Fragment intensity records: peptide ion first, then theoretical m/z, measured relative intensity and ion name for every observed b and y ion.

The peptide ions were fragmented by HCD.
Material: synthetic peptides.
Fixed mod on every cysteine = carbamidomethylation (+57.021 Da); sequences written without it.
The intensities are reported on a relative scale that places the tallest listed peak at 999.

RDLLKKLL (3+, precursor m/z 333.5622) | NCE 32
132.10 140 y1+
245.19 30 y2+
272.14 999 b2+
307.73 10 y5++
373.28 100 y3+
377.75 80 b6++
385.22 480 b3+
434.29 80 b7++
498.30 180 b4+
501.38 100 y4+
614.46 20 y5+
626.40 320 b5+
754.49 30 b6+

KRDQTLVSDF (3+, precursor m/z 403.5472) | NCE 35
166.09 999 y1+
264.65 10 b4++
281.11 70 y2+
285.20 20 b2+
315.17 70 b5++
371.71 260 b6++
400.23 40 b3+
421.25 70 b7++
464.76 20 b8++
522.28 50 b9++
528.29 50 b4+
629.34 70 b5+
742.42 140 b6+
841.49 10 b7+

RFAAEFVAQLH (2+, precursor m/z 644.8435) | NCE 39
156.08 999 y1+
269.16 140 y2+
361.68 20 b6++
397.22 10 y3+
411.22 20 b7++
446.25 20 b4+
468.26 20 y4+
575.29 180 b5+
722.36 240 b6+
821.43 120 b7+
892.47 170 b8+
1020.53 160 b9+
1133.61 20 b10+

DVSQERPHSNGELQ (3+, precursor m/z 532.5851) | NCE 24
147.08 400 y1+
215.10 40 b2+
260.16 90 y2+
575.77 20 b10++
604.28 50 b11++
647.81 20 y11++
668.80 999 b12++
691.33 110 y12++
715.34 20 b6+
725.34 839 b13++
949.45 10 b8+

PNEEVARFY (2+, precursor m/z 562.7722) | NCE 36
182.08 70 y1+
212.10 420 b2+
329.15 80 y2+
341.15 110 b3+
470.19 70 b4+
485.25 100 y3+
556.29 390 y4+
655.36 539 y5+
784.40 420 y6+
913.44 569 y7+
1027.48 999 y8+